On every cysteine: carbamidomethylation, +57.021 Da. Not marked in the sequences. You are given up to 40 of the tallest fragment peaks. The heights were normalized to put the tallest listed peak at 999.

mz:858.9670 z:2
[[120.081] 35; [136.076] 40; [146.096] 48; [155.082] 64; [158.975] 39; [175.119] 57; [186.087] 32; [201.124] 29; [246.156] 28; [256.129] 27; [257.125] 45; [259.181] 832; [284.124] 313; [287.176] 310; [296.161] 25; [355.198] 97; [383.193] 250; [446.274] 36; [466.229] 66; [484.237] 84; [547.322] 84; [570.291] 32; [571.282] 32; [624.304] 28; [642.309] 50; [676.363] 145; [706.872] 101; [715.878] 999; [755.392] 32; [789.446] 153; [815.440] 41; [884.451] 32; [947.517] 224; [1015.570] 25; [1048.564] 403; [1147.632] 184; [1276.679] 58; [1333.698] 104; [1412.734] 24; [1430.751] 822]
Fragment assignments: 175.119 -> y1+ +R, 246.156 -> y2+ +A, 446.274 -> y4+ +SL, 547.322 -> y5+ +T, 676.363 -> y6+ +E, 789.446 -> y7+ +I, 947.517 -> y9+ +SA, 1048.564 -> y10+ +T, 1147.632 -> y11+ +V, 1276.679 -> y12+ +E, 1333.698 -> y13+ +G, 1430.751 -> y14+ +P, 715.878 -> y14++, 287.176 -> b2+ +(+26.02)-FL, 570.291 -> b5+ +PGE, 1412.734 -> y14-H2O+, 706.872 -> y14-H2O++, 146.096 -> a1+, 259.181 -> a2+, 155.082 -> internal PG, 201.124 -> internal VT, 284.124 -> internal PGE, 383.193 -> internal PGEV, 484.237 -> internal PGEVT, 120.081 -> immonium F
ID: (+26.02)-FLPGEVTSAIETSLAR, 0.80 / other, 0.20
Measured neutral mass: 1715.919 Da

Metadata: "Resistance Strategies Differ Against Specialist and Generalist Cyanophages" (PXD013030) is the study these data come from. Sample conditions: organism: Synechococcus; treatment: cyanophage infection. Protein cleavage by trypsin. The measurements used Q Exactive as the mass spectrometer and HCD for fragmentation.